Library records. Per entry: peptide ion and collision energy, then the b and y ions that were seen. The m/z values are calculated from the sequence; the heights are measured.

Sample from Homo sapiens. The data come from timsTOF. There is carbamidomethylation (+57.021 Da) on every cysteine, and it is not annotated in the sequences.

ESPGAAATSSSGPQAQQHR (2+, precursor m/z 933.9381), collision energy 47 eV
312.178 268 y2
371.156 505 b4
440.236 597 y3
442.193 999 b5
513.230 195 b6
568.295 122 y4
584.267 317 b7
639.332 323 y5
685.315 384 b8
859.379 305 b10
864.443 213 y7
921.465 274 y8
946.411 225 b11
1008.497 122 y9
1095.529 171 y10
1182.561 195 y11
1283.609 414 y12
1354.646 79 y13
1425.683 177 y14

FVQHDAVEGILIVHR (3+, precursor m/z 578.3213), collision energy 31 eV
247.144 699 b2
375.753 595 y6^2+
411.246 999 y3
468.785 513 y8^2+
492.233 554 b9^2+
512.262 362 b4
524.330 274 y4
548.775 409 b10^2+
553.838 357 y10^2+
627.289 336 b5
637.414 606 y5
679.881 626 y12^2+
698.326 404 b6
743.910 652 y13^2+
750.498 269 y6
793.444 321 y14^2+
797.394 979 b7
807.520 507 y7
926.437 280 b8
936.562 331 y8
983.458 300 b9
1096.542 47 b10
1106.668 254 y10

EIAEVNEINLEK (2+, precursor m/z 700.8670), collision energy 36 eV
314.171 580 b3
503.282 553 y4
616.366 999 y5
656.325 446 b6
745.409 401 y6
785.368 384 b7
859.452 490 y7
958.520 740 y8
1087.563 490 y9
1125.579 624 b10
1158.600 687 y10

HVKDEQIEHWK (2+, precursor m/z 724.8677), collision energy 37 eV
333.192 410 y2
365.230 999 b3
470.251 778 y3
599.294 393 y4
609.299 188 b5
840.436 270 y6
850.442 311 b7
969.479 197 y7
979.484 213 b8
1084.506 426 y8
1212.601 377 y9
1311.669 377 y10

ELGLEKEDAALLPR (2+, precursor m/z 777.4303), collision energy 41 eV
272.172 999 y2
300.155 967 b3
498.340 89 y4
640.414 467 y6
755.441 250 y7
884.484 379 y8
1012.579 72 y9
1141.621 89 y10
1282.689 210 b12

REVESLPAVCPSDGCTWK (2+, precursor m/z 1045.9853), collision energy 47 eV
651.292 999 y5
714.378 558 b6
766.319 484 y6
950.404 200 y8
981.536 547 b9
1110.434 631 y9
1377.593 421 y12

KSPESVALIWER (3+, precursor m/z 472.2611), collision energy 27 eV
490.241 722 y3
529.262 464 b5
603.325 401 y4
628.330 446 b6
699.367 624 b7
716.409 384 y5
787.446 633 y6
812.451 999 b8

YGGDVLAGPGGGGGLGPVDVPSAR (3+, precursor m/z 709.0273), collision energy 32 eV
619.828 829 y14^2+
743.405 454 y7
830.404 760 b9
840.457 965 y8
944.447 568 b11
952.995 556 y22^2+
981.506 999 y23^2+